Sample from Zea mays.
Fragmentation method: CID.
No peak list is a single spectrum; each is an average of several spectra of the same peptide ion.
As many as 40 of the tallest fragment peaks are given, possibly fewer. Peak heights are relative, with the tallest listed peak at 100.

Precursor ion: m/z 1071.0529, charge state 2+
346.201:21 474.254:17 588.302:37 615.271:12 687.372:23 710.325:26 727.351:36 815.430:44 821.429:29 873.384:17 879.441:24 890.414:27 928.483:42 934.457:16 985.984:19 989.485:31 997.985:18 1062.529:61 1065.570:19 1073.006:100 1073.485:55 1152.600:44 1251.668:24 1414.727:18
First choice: GLDVDNLYVSHIQVNQAQK, 99%
Formula: C93H149N27O31; Protein's organism: Zea mays
Annotated peaks: y3 (346.20) | y4 (474.25) | y5 (588.30) | y6 (687.37) | y7 (815.43) | y9 (1065.57) | y10 (1152.60) | y11 (1251.67) | y12 (1414.73) | y14²⁺ (821.43) | y16²⁺ (928.48) | y17²⁺ (985.98) | b7 (727.35) | b8 (890.41) | b9 (989.49) | b18²⁺ (997.99) | b7-NH3 (710.33) | b8-NH3 (873.38) | precursor-NH3²⁺ (1062.53)